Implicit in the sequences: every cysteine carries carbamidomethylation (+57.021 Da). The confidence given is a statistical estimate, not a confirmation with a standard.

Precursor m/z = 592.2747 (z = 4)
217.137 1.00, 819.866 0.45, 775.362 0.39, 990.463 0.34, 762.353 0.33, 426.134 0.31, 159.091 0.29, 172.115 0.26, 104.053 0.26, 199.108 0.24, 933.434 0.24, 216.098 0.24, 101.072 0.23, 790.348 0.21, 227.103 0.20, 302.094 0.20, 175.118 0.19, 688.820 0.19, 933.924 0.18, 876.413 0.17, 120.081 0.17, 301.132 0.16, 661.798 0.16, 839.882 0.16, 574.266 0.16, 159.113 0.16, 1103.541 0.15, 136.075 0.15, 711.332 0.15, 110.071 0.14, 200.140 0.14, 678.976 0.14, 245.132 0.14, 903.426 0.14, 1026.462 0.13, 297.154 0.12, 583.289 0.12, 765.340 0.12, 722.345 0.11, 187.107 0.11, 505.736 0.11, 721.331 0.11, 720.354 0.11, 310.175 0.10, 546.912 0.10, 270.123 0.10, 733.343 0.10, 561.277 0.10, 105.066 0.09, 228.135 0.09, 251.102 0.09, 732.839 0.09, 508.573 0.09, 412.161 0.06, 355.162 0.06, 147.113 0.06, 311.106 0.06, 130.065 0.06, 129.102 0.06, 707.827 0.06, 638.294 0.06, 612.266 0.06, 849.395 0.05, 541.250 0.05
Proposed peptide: VSQWNLDFTQHSEQGDRYR
Confidence: 90%
Elemental formula: C102H148N32O34; Monoisotopic mass: 2365.0836 Da; Neutral mass: 2365.070 Da; Residues whose order the peaks leave open: V1-S2, E13-Y18
Fragment annotation:
| m/z | ion |
|---|---|
| 175.118 | y1+ |
| 505.736 | y8++ |
| 574.266 | y9++ |
| 638.294 | y10++ |
| 688.820 | y11++ |
| 762.353 | y12++ |
| 508.573 | y12+++ |
| 819.866 | y13++ |
| 546.912 | y13+++ |
| 876.413 | y14++ |
| 933.434 | y15++ |
| 1026.462 | y16++ |
| 187.107 | b2+ |
| 990.463 | b8+ |
| 722.345 | b12++ |
| 297.154 | b3-H2O+ |
| 159.113 | a2+ |
| 101.072 | immonium Q |
| 110.071 | immonium H |
| 120.081 | immonium F |
| 136.075 | immonium Y |
| 159.091 | immonium W |
Probably co-isolated: MIDYM(ox)ISINDNHYK, 3+, precursor 591.60. Ions: y1+ 147.113, b2+ 245.132, y2+ 310.175, y4+ 561.277, y6+ 790.348, y7+ 903.426, y9+ 1103.541

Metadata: Organism of origin: Arabidopsis thaliana. Sample details: strain: Columbia-0; genotype: wild type. Protease for the digest: trypsin. Spectra were acquired by HCD fragmentation; the instrument was Q Exactive HF.